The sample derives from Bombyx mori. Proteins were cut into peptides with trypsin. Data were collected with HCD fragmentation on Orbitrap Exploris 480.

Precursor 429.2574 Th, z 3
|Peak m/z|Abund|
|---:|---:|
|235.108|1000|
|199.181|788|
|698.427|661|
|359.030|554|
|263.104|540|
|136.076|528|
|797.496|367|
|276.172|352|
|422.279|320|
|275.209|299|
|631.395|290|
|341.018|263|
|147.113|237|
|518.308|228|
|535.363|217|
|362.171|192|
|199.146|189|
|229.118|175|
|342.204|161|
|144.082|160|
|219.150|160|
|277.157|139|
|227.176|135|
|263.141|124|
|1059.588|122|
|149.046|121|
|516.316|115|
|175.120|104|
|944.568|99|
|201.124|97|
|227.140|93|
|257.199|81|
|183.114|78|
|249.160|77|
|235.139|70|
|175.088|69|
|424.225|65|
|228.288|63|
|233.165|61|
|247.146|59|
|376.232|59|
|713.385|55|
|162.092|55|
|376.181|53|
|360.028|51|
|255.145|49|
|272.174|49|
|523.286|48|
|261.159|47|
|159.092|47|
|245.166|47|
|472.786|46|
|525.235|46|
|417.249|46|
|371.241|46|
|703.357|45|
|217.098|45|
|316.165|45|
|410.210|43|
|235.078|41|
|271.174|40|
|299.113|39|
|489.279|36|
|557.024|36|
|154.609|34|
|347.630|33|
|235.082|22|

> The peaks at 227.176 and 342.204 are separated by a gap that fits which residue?
Gap of 115.028 observed, consistent with residue mass 115.027 for aspartate (D).

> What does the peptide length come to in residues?
Its length is 10 residues.

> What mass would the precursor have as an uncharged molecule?
1284.750 Da, which is the difference m/z − 1.00728 multiplied by 3.

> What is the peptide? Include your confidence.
{"LIDFVYLFKK": "99%"}

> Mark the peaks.
136.076 imm(Y), 147.113 y1, 199.181 a2, 227.176 b2, 257.199 y2-H2O, 275.209 y2, 342.204 b3, 362.171 DFV internal, 410.210 FVY internal, 422.279 y3, 424.225 YLF internal, 472.786 y7^2, 525.235 DFVY internal, 535.363 y4, 698.427 y5, 797.496 y6, 944.568 y7, 1059.588 y8

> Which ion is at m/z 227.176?
The peak at m/z 227.176 is assigned to b2, which represents the first 2 residues (LI), charge 1+.